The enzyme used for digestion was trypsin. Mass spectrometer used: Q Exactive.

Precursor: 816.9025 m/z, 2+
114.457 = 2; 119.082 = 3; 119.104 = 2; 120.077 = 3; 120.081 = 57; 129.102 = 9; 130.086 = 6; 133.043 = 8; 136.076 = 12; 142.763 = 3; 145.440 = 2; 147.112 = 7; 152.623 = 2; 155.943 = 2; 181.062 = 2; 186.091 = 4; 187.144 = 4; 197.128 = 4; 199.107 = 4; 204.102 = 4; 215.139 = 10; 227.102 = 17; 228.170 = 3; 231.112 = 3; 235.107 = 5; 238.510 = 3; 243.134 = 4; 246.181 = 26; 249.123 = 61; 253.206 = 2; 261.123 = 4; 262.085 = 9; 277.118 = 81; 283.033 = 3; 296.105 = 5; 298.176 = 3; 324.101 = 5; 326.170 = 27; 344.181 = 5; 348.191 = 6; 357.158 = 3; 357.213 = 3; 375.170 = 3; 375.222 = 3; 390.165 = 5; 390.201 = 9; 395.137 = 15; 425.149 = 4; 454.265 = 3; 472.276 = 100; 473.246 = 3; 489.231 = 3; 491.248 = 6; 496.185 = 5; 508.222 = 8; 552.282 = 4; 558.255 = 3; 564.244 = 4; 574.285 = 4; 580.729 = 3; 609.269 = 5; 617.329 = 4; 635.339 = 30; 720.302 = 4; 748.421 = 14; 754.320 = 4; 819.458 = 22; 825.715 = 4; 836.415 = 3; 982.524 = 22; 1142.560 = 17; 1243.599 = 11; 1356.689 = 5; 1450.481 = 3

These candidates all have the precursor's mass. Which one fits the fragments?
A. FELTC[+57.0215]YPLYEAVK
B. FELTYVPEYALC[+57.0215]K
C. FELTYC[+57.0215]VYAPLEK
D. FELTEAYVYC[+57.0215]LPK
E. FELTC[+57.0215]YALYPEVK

The answer is E, FELTC[+57.0215]YALYPEVK.

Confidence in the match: very high, 99%
Peak labels: 120.081 [imm F]; 129.102 [y1-H2O+]; 130.086 [y1-NH3+]; 133.043 [imm C(cam)]; 136.076 [imm Y]; 147.112 [y1+]; 187.144 [int LT-CO]; 197.128 [int LT-H2O]; 199.107 [int PE-CO]; 215.139 [int LT]; 227.102 [int PE]; 228.170 [y2-H2O+]; 235.107 [int YA]; 243.134 [int EL]; 246.181 [y2+]; 249.123 [a2+]; 261.123 [int YP]; 262.085 [int TC[+57.0215]]; 277.118 [b2+]; 296.105 [int C[+57.0215]Y-CO]; 324.101 [int C[+57.0215]Y]; 326.170 [int PEV]; 344.181 [int ELT]; 348.191 [int YAL]; 357.158 [int LTC[+57.0215]-H2O]; 357.213 [y3-H2O+]; 375.170 [int LTC[+57.0215]]; 375.222 [y3+]; 390.165 [int YPE]; 390.201 [b3+]; 395.137 [int C[+57.0215]YA]; 425.149 [int TC[+57.0215]Y]; 454.265 [y4-H2O+]; 472.276 [y4+]; 489.231 [int YPEV]; 491.248 [b4+]; 496.185 [int TC[+57.0215]YA]; 508.222 [int C[+57.0215]YAL]; 617.329 [y5-H2O+]; 635.339 [y5+]; 748.421 [y6+]; 819.458 [y7+]; 982.524 [y8+]; 1142.560 [y9+]; 1243.599 [y10+]; 1356.689 [y11+]